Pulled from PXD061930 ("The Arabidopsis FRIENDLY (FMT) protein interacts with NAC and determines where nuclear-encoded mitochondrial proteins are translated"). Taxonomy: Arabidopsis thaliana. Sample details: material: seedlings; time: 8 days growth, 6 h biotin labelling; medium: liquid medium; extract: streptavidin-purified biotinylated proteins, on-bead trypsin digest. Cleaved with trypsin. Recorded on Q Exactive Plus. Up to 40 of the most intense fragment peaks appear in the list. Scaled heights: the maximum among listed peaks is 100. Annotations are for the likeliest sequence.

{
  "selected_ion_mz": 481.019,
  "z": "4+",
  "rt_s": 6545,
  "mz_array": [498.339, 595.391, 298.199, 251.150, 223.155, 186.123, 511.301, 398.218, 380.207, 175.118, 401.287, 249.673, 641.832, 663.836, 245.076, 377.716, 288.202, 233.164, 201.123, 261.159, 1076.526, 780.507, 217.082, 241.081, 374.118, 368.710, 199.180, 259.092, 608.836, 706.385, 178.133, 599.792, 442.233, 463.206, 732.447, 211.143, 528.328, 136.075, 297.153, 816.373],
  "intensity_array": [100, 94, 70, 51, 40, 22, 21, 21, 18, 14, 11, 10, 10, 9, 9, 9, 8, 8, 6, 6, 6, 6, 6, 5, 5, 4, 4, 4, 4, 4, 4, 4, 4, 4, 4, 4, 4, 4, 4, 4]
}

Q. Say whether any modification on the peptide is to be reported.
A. None to report.

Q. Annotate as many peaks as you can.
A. 175.118 = y_1, 186.123 = GK internal, 211.143 = PL internal, 217.082 = DE-CO internal, 223.155 = a_2, 233.164 = LF-CO internal, 241.081 = EE-H2O internal, 245.076 = DE internal, 249.673 = y_4++, 251.150 = b_2, 259.092 = EE internal, 261.159 = LF internal, 288.202 = y_2, 298.199 = y_5++, 368.710 = b_6-H2O++, 374.118 = DEE internal, 377.716 = b_6++, 380.207 = b_3-H2O, 398.218 = b_3, 401.287 = y_3, 442.233 = b_7++, 498.339 = y_4, 511.301 = b_4, 595.391 = y_5, 599.792 = b_10++, 641.832 = y_11++, 663.836 = b_11++, 780.507 = y_7

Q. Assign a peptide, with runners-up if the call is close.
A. HLFLKDEEEGKPPLLR
Match probability: 0.99

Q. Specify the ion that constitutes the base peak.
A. You are looking at y_4 at m/z 498.339, which corresponds to the last 4 residues (PLLR), charge 1+.

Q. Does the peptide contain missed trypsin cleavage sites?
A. Count: 1. Location: after K5.

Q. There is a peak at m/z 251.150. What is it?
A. m/z 251.150 is due to b_2, that is, the first 2 residues (HL), charge 1+.

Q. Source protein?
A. DUF676 domain-containing protein (Q9LU56), residues 201 to 216 (other genes whose proteins hold it: 3).